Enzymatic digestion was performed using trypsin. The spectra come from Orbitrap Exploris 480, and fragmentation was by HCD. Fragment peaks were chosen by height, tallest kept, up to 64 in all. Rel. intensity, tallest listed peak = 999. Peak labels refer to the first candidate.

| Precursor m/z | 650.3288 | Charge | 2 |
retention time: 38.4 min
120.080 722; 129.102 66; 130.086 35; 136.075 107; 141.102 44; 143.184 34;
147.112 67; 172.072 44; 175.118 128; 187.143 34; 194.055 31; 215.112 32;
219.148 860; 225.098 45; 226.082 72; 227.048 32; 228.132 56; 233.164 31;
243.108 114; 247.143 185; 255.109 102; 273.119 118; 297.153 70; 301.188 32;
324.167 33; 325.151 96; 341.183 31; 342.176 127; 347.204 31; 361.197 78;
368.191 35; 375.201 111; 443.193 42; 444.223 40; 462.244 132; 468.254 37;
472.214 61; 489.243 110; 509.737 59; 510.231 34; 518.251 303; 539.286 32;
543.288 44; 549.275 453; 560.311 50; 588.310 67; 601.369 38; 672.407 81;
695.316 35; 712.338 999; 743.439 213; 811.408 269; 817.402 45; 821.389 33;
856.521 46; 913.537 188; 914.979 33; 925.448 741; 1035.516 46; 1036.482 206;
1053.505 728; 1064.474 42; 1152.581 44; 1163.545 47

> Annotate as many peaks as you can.
m/z 175.118: y1
m/z 361.197: y2
m/z 462.244: y3
m/z 549.275: y4
m/z 712.338: y5
m/z 811.408: y6
m/z 925.448: y7
m/z 1053.505: y8
m/z 1152.581: y9
m/z 247.143: b2
m/z 375.201: b3
m/z 489.243: b4
m/z 588.310: b5
m/z 695.316: y5-17
m/z 1036.482: y8-17
m/z 518.251: y8-18^2
m/z 472.214: b4-17
m/z 219.148: a2
m/z 347.204: a3
m/z 215.112: int(QN-28)
m/z 228.132: int(VQ)
m/z 243.108: int(QN)
m/z 342.176: int(VQN)
m/z 120.080: imm. F
m/z 136.075: imm. Y

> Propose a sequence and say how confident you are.
- FVQNVYSTWR 0.99

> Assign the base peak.
m/z: 712.338 | Ion: y5 | Description: the last 5 residues (YSTWR), charge 1+

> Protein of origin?
La-related protein 1 (larp-1, D5MCN2), residues 1002 to 1011.